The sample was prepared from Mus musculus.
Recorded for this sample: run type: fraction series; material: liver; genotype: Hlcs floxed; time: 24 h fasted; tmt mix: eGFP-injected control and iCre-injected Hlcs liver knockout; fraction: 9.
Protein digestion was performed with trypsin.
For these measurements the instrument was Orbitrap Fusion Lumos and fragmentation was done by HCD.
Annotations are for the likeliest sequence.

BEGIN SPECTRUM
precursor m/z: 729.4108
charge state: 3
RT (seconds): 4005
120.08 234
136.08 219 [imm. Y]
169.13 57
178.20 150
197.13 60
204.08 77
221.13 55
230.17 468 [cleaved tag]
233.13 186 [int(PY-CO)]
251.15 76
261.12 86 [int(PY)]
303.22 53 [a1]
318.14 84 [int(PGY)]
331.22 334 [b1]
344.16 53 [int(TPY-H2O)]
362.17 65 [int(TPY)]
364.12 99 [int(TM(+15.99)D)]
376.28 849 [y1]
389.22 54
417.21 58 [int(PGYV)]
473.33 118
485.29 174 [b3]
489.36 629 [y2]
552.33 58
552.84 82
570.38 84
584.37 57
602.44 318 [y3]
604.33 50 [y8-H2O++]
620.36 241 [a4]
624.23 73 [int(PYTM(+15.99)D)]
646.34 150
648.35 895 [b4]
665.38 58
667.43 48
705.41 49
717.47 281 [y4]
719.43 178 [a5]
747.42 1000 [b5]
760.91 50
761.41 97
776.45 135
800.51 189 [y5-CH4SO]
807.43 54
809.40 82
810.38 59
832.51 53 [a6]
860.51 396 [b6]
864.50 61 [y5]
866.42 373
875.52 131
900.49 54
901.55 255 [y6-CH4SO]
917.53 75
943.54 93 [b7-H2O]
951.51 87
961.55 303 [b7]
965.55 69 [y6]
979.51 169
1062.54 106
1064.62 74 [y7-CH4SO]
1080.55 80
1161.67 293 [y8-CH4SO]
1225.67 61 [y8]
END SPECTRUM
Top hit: (+229.16)-TPGYVITPYTM(+15.99)DLLK(+229.16)
Match confidence: 0.99
Chemical formula: C96[13C]8H166N18[15N]2O28S | Calculated monoisotopic mass: 2185.2110 Da | Precursor mass error: -0.2 ppm | Cleavages seen: 12 of 14 | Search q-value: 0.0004 | Protein match: Glutamine--tRNA ligase (Qars1, Q8BML9) | Species: Mus musculus